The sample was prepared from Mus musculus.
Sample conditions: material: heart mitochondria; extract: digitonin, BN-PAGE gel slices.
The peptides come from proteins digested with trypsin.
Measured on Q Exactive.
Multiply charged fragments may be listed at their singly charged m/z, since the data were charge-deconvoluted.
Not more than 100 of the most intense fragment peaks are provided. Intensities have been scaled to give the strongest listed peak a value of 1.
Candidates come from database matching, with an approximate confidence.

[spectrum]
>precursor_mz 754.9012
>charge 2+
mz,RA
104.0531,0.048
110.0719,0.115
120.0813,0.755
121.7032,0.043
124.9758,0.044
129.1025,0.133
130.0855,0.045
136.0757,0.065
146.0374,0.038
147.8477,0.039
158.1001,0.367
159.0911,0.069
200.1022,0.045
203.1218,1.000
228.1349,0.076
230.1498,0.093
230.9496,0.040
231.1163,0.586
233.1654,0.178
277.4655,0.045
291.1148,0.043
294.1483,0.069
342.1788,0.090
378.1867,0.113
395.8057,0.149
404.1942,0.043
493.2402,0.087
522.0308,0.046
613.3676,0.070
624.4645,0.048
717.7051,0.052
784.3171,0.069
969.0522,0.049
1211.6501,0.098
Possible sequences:
1. MVFINNIALAQM(ox)K	90%
Chemical formula: C67H113N17O18S2
Intensity explained: 67%
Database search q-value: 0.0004
Organism: Mus musculus
Order taken from the database: M1-V2, I4-L9, A10-Q11, M12-K13
Fragment annotation: 203.12 is a(2), 120.08 is Imm-F, 231.12 is b(2), 129.10 is y(1)-H2O, 378.19 is b(3), 230.15 is y(2)-CH4SO, 342.18 is int INN, 493.24 is y(4), 228.13 is int IN, 613.37 is y(6)-CH4SO, 294.15 is y(2), 104.05 is Imm-M, 200.10 is int AQ, 130.09 is y(1)-NH3, 404.19 is y(3)-H2O